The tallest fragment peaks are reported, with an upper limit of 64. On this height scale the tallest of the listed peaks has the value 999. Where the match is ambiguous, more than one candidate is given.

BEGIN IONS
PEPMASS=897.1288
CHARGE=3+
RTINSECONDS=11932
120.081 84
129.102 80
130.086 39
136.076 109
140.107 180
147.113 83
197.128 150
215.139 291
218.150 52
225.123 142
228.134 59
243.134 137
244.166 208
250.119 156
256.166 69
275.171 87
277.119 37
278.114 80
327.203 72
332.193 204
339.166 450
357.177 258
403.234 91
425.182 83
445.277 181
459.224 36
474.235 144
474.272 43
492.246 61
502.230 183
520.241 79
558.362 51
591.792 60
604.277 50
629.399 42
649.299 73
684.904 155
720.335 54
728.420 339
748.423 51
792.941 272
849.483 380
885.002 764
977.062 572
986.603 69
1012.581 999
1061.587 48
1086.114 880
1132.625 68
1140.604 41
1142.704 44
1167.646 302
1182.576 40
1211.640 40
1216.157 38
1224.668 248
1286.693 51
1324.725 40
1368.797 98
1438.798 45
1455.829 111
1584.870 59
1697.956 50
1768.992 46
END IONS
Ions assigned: no assignments
Proposed sequence: no reliable match
Neutral mass: 2688.365 Da

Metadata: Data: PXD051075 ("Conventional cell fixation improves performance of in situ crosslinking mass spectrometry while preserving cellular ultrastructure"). Organisms in this study: Escherichia coli and Homo sapiens. Sample conditions: strain: A549; material: cells; treatment: no fixation; dose: 1 mM labeling reagent; time: 30 min labeling; medium: Ham's F-12K with 10% FBS. Proteolysis: trypsin. Mass spectrometer: Orbitrap Eclipse. Fragmentation method: HCD.